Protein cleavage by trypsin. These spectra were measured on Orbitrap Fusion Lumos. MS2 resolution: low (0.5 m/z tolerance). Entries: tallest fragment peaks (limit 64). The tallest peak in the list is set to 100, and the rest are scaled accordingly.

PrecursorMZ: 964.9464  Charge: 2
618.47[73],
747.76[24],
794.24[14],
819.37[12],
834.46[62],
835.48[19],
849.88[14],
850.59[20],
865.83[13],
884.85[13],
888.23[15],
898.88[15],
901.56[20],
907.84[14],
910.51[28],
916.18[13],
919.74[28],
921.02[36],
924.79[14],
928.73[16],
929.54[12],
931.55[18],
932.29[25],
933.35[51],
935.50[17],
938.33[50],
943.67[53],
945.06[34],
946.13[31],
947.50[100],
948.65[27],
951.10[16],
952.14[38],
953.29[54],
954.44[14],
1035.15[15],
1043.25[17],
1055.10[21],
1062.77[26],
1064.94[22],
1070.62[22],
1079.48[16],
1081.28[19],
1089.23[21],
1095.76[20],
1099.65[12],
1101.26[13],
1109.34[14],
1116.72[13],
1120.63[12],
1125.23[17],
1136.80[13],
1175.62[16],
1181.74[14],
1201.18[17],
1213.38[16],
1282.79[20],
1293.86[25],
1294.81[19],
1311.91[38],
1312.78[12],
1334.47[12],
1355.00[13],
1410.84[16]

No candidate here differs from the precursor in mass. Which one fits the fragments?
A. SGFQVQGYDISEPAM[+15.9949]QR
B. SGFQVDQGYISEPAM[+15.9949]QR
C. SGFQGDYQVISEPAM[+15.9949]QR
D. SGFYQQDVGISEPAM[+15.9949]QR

A

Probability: 0.99
Ion assignments: 618.47 y5+, 834.46 y7+, 835.48 y7+ M+1, 850.59 b8-NH3+, 947.50 y8+, 948.65 y8+ M+1, 1062.77 y9+, 1095.76 b10+, 1282.79 y11+, 1293.86 b12-H2O+, 1311.91 b12+, 1312.78 b12+ M+1, 1410.84 y12+